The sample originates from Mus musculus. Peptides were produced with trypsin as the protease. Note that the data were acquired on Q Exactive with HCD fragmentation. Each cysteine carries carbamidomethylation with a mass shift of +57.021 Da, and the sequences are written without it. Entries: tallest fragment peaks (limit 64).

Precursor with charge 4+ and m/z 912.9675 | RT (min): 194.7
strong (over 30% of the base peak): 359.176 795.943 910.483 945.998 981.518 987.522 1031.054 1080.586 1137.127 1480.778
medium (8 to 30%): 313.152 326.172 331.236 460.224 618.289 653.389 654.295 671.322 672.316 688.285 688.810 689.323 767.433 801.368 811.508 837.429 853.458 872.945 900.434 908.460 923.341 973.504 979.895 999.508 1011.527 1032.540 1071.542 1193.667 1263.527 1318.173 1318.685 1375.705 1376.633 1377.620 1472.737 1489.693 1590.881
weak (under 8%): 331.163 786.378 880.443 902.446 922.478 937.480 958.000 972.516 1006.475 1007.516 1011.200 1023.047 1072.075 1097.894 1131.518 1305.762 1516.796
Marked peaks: none made
Candidate: unknown
Observed mass: 3647.841 Da